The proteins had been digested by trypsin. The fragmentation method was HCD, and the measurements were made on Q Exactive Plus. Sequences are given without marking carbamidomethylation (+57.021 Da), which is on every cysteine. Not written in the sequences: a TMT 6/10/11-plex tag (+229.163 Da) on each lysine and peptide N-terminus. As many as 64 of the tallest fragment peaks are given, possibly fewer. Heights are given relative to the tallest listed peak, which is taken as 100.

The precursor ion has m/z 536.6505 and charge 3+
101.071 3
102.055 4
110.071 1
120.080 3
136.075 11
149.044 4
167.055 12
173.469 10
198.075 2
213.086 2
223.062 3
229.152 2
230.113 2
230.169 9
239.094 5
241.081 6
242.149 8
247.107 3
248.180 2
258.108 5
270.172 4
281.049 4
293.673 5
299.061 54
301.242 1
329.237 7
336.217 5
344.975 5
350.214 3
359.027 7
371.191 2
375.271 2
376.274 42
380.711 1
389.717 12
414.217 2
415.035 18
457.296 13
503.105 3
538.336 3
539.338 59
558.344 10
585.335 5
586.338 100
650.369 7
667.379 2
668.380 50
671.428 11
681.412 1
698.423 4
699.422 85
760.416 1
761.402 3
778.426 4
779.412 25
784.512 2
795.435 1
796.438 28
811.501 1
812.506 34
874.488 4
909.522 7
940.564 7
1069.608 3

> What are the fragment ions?
y1 376.27, y2 539.34, y2^2+ 270.17, y3 668.38, y4 796.44, y5 909.52, b1 329.24, b2 457.30, b3 586.34, b4 699.42, b5 812.51, b6 940.56, b7 1069.61, y3-18 650.37, y4-18 778.43, y4-17 779.41, y4-18^2+ 389.72, b4-18 681.41, a1 301.24, a3 558.34, a4 671.43, a5 784.51, int QQ[Deamidated]-28 230.11, int LQ 242.15, int QQ[Deamidated] 258.11, int QQ[Deamidated]I 371.19, Imm-Q 101.07, Imm-E 102.06, Imm-Y 136.08, tag ion 230.17

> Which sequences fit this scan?
#1 VQQ[Deamidated]ILQEYK: 99%

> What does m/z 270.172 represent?
m/z 270.172 is due to y2^2+, that is, the last 2 residues (YK), charge 2+.

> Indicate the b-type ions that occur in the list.
b1, b2, b3, b4, b5, b6 and b7.

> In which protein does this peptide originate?
ATP synthase subunit beta (CTHT_0006240, G0RYC9, Chaetomium thermophilum), residues 416 to 424.

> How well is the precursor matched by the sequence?
The theoretical m/z is 536.6518, which gives an error of -2.4 ppm.